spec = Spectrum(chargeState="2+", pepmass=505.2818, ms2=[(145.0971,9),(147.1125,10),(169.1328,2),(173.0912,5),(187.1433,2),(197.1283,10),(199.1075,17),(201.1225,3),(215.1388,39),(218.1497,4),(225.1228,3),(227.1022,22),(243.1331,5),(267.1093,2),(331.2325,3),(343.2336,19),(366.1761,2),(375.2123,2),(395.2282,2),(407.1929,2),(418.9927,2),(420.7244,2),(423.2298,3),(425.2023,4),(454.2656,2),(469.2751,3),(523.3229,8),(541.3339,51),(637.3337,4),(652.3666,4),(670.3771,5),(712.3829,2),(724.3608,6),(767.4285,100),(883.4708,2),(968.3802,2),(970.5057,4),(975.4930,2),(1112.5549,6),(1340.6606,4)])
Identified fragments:
y1 +K: 147.1125
y3 +PV: 343.2336
y5 +PT: 541.3339
y6 +E: 670.3771
y7 +P: 767.4285
b2 +EL: 243.1331
y5-18: 523.3229
y6-18: 652.3666
y7-18^2: 375.2123
b2-18: 225.1228
a2: 215.1388
internal-PV-28: 169.1328
internal-PV: 197.1283
internal-PT: 199.1075
internal-PE: 227.1022
internal-PTPV: 395.2282
internal-PEPT: 425.2023
Candidates: {"ELPEPTPVK": 0.99}
Molecular formula: C46H76N10O15; Monoisotopic mass: 1008.5492 Da; Protein match: Bromodomain adjacent to zinc finger domain protein 1A (BAZ1A, Q9NRL2); Position in protein: 409-417; Protein's organism: Homo sapiens

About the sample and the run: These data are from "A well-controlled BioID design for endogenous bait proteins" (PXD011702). Sample species: Homo sapiens. Recorded for this sample: strain: HCT116; material: cells; treatment: doxorubicin and biotin; dose: doxorubicin 1 µM; biotin 50 µM; time: 24 h; medium: McCoy's 5A with dialyzed FBS; extract: streptavidin enrichment of biotinylated proteins. The protease here was trypsin. The mass spectrometer used for acquisition was Q Exactive. Fragments with a clear isotope pattern were recalculated as singly charged ions.